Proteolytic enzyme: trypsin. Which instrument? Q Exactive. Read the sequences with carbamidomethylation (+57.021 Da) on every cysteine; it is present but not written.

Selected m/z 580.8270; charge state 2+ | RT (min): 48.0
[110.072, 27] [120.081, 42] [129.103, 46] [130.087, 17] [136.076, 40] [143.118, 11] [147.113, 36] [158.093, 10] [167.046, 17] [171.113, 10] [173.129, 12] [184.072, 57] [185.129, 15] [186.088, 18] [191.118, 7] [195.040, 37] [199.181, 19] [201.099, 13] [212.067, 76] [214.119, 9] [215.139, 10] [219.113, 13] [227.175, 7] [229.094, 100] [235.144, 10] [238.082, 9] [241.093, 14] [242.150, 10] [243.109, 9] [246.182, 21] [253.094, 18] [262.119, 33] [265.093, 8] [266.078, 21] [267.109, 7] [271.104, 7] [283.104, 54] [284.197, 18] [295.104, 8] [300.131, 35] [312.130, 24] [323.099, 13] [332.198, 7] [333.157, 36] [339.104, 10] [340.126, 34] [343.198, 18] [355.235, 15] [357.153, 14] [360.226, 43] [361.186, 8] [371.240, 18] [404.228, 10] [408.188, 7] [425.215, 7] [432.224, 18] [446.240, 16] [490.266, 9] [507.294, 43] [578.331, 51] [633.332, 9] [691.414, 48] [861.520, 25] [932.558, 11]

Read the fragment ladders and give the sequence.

For the precursor at m/z 580.8270 in charge state 2+, the neutral mass is 1159.639 Da.

The y series is read from the C-terminus and starts from water plus a proton (19.018):
y1 147.113: +128.095 = K
y2 246.182: +99.069 = V
y3 360.226: +114.044 = N
y4 507.294: +147.068 = F
y5 578.331: +71.037 = A
y6 691.414: +113.083 = L/I
y8 861.520: +170.106 = a gap that could be A + V, or G + L/I
y9 932.558: +71.038 = A
Last y -> MH+ (whole peptide): 228.09 = a gap that could be M + P, or N + N

b ladder, read from the N-terminal end, beginning with a proton (1.007):
b2 229.094: +228.087 = a gap that could be M + P, or N + N
b3 300.131: +71.037 = A
b4 357.153: +57.022 = G

The complement of y 691.414 lies 113.09 from b 357.153: L/I

Result: [gap 228.087]AGLLAFNVK, incomplete where a mass is shown. L = Leu or Ile.

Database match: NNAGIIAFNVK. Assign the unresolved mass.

- NN: calculated 228.086, observed 228.087
Its calculated mass is 1159.635 Da, and the precursor gives 1159.639.

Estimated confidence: firm
Identified fragments:
  120.081 imm F
  129.103 y1-H2O
  130.087 y1-NH3
  143.118 int. GI-CO
  147.113 y1
  158.093 int. NA-CO
  171.113 int. GI
  185.129 int. IA
  186.088 int. NA
  191.118 int. AF-CO
  199.181 int. II-CO
  201.099 a2
  212.067 b2-NH3
  214.119 int. NV
  219.113 int. AF
  227.175 int. II
  229.094 b2
  242.150 int. AGI
  243.109 int. NAG
  246.182 y2
  262.119 int. FN
  283.104 b3-NH3
  284.197 int. GII
  300.131 b3
  332.198 int. IAF
  333.157 int. AFN
  340.126 b4-NH3
  343.198 y3-NH3
  355.235 int. AGII
  357.153 b4
  360.226 y3
  361.186 int. FNV
  432.224 int. AFNV
  446.240 int. IAFN
  490.266 y4-NH3
  507.294 y4
  578.331 y5
  691.414 y6
  861.520 y8
  932.558 y9